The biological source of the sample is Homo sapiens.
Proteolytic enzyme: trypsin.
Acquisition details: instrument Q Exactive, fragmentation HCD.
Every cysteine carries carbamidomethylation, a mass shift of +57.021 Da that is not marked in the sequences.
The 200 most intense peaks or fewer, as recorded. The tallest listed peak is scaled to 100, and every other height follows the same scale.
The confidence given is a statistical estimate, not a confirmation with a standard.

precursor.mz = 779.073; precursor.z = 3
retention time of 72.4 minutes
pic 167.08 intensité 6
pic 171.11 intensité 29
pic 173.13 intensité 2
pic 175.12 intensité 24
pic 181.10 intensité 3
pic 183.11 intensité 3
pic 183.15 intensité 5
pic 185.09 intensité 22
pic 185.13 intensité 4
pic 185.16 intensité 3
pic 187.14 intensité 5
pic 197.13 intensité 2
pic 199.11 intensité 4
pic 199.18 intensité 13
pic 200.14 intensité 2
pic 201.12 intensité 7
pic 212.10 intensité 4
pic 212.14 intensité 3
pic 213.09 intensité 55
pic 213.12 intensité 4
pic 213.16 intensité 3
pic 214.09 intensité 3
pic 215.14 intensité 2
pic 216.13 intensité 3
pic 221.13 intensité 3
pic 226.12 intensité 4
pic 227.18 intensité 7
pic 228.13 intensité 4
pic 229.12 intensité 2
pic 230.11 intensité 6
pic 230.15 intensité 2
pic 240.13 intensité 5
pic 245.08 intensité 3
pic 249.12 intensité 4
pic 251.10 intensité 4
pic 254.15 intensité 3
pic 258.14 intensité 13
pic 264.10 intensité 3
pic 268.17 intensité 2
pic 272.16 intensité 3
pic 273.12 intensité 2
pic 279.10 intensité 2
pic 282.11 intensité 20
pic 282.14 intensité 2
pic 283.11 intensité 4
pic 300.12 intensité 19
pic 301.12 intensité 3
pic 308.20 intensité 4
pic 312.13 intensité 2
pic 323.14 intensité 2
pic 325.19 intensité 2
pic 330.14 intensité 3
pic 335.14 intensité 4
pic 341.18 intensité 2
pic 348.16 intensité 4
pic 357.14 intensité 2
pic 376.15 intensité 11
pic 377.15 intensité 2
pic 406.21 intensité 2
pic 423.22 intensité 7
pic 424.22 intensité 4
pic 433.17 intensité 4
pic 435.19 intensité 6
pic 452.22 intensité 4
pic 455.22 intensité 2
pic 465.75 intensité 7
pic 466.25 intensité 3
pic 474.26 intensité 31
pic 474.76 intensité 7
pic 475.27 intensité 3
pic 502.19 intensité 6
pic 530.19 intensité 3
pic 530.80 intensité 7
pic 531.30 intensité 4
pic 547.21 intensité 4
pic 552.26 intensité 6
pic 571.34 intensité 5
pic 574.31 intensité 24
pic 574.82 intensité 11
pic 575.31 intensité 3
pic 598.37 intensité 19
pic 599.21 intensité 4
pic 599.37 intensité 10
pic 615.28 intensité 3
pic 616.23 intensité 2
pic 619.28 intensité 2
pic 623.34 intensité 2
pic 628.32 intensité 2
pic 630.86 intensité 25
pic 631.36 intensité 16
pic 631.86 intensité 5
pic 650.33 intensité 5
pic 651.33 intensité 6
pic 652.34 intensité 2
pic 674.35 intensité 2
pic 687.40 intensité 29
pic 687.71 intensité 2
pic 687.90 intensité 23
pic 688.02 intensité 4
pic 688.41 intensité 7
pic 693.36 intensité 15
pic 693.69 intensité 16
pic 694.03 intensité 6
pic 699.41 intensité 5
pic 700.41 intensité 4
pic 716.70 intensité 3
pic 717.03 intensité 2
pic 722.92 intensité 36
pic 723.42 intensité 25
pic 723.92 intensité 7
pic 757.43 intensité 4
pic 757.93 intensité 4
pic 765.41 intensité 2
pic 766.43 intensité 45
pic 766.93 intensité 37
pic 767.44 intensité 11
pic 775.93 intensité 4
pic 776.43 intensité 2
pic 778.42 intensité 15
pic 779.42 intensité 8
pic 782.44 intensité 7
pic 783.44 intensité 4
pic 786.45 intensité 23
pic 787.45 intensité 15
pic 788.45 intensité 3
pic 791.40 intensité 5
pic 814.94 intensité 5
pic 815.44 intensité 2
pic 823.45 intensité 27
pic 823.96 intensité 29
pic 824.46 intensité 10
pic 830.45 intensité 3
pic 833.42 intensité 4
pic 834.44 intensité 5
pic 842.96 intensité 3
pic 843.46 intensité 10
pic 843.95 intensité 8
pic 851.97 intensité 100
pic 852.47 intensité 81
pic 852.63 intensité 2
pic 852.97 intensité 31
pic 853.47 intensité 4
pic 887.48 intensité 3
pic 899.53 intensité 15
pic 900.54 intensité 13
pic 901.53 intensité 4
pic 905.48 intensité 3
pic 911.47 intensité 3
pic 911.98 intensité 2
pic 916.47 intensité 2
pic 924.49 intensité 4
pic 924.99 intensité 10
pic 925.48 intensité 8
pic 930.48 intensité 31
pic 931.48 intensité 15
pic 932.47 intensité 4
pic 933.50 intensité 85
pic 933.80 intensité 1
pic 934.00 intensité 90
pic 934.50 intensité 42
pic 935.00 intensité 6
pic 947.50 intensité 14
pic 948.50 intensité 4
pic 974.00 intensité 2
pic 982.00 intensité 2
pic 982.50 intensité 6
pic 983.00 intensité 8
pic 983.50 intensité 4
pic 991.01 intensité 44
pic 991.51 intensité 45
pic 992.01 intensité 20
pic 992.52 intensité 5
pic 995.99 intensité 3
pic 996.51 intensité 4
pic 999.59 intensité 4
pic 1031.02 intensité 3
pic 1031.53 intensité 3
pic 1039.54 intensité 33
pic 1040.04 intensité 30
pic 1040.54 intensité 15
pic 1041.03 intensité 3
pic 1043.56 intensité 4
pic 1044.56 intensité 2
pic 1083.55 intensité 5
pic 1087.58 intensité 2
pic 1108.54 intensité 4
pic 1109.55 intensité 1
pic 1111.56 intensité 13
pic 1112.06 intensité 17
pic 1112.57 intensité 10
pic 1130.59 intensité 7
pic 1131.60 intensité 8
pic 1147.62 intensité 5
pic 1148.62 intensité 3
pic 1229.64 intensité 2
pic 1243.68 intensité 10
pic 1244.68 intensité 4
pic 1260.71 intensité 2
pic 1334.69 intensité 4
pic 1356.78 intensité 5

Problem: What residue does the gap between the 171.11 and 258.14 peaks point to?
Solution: The distance between the peaks is 87.03, which fits the residue mass of serine (S), 87.03.

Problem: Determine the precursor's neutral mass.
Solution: 2334.197 Da, calculated as (m/z − 1.00728) × 3.

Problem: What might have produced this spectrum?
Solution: LGSPDYGNSALLSLPGYRPTTR (prob. 99%)

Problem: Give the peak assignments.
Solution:
y16(2+)	851.97
y17(2+) isotope	934.00
y17(2+)	933.50
y16(2+) isotope	852.47
PD internal	213.09
y14(2+)	766.43
y18(2+) isotope	991.51
y18(2+)	991.01
y17(2+) 2nd isotope	934.50
y14(2+) isotope	766.93
y13(2+)	722.92
y19(2+)	1039.54
y16(2+) 2nd isotope	852.97
y8-NH3	930.48
y19(2+) isotope	1040.04
b2	171.11
y15(2+) isotope	823.96
y12(2+)	687.40
y15(2+)	823.45
y13(2+) isotope	723.42
y11(2+)	630.86
y10(2+)	574.31
y1	175.12
y12(2+) isotope	687.90
SP internal	185.09
SPD-H2O internal	282.11
y18(2+) 2nd isotope	992.01
SPD internal	300.12
y21(2+) isotope	1112.06
y19(3+) isotope	693.69
y11(2+) isotope	631.36
y19(3+)	693.36
y8-NH3 isotope	931.48
y19(2+) 2nd isotope	1040.54
y8	947.50
LL-CO internal	199.18
y21(2+)	1111.56
b3	258.14
y14(2+) 2nd isotope	767.44
y10(2+) isotope	574.82
PDY internal	376.15
y11-NH3	1243.68
y15(2+) 2nd isotope	824.46
y17-NH3(2+)	924.99
y16-NH3(2+)	843.46
y21(2+) 2nd isotope	1112.57
y17-NH3(2+) isotope	925.48
y18-NH3(2+) isotope	983.00
y10-NH3 isotope	1131.60
y16-NH3(2+) isotope	843.95
y13(2+) 2nd isotope	723.92
y12(2+) 2nd isotope	688.41
y9(2+)	530.80
LL internal	227.18
y10-NH3	1130.59
LS internal	201.12
y8-NH3(2+)	465.75
y18-NH3(2+)	982.50
SP-H2O internal	167.08
y19(3+) 2nd isotope	694.03
y17(2+) 3rd isotope	935.00
b3-H2O	240.13
y11(2+) 2nd isotope	631.86
y18(2+) 3rd isotope	992.52
y15-NH3(2+)	814.94
y10	1147.62
y16(2+) 3rd isotope	853.47
PT internal	199.11
y11-NH3 isotope	1244.68
DY-CO internal	251.10
SPD-H2O internal isotope	283.11
y17-H2O(2+)	924.49
PDYGN internal	547.21
YGN internal	335.14
y14-H2O(2+)	757.43
y9(2+) isotope	531.30
y8 isotope	948.50
y9-NH3	1043.56
b5-H2O	452.22
PDYG internal	433.17
y18-NH3(2+) 2nd isotope	983.50
AL internal	185.13
y14-H2O(2+) isotope	757.93
SAL-H2O internal	254.15
PD internal isotope	214.09
y10 isotope	1148.62
y19-NH3(2+) isotope	1031.53
SPD internal isotope	301.12
y16-H2O(2+)	842.96
y10(2+) 2nd isotope	575.31
b6-H2O	615.28
y19-NH3(2+)	1031.02
PT-H2O internal	181.10
LS-H2O internal	183.11
y19(2+) 3rd isotope	1041.03
y8-NH3(2+) isotope	466.25
SAL internal	272.16
GNSA internal	330.14
GSPD internal	357.14
LPG internal	268.17
y11	1260.71
y9-NH3 isotope	1044.56
LS-CO internal	173.13
DY internal	279.10
y18-H2O(2+)	982.00
a3	230.15
y15-NH3(2+) isotope	815.44
PDY internal isotope	377.15
NSA internal	273.12